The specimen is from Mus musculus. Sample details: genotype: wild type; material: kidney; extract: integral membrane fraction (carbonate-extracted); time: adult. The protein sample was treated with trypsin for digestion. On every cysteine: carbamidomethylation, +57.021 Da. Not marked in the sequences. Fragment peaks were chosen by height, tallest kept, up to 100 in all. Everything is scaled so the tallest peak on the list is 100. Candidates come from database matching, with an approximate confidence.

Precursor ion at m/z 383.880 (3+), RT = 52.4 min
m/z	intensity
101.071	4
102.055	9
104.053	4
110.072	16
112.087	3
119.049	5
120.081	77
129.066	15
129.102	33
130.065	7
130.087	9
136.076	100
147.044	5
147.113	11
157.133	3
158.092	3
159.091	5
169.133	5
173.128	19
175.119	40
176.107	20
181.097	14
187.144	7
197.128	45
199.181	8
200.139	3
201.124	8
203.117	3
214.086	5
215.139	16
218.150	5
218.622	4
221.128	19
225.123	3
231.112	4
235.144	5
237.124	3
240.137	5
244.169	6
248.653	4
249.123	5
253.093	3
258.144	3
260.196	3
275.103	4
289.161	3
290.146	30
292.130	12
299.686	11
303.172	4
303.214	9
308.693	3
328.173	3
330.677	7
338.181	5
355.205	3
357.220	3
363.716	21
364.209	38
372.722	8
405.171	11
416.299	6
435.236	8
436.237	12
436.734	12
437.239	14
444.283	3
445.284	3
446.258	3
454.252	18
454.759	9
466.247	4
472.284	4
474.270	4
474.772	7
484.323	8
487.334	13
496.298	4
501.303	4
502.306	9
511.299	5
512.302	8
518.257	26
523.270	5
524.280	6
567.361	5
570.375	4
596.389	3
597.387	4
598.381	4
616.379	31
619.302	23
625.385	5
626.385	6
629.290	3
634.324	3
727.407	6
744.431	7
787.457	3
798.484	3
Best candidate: EIYQEALKR
Confidence: almost certain
Other contenders: none
PTMs: none
Chemical formula: C51H84N14O16
Calculated mass: 1148.6190 Da
Intensity explained: 34%
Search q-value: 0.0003
From protein: Tetratricopeptide repeat protein 19, mitochondrial (Ttc19, Q8CC21)
Species: Mus musculus
Order not shown by the fragments: E1-I2
Assignments: y1 175.119; y2 303.214; y3 416.299; y4 487.334; y4^2 244.169; y5 616.379; y5^2 308.693; y6 744.431; y6^2 372.722; y7^2 454.252; y7^3 303.172; y1-NH3 158.092; y3-NH3^2 200.139; y5-H2O^2 299.686; y6-NH3 727.407; y6-H2O^2 363.716; y6-NH3^2 364.209; b2-H2O 225.123; a1 102.055; a2 215.139; imm Q 101.071; imm R-NH3 112.087; imm Y 136.076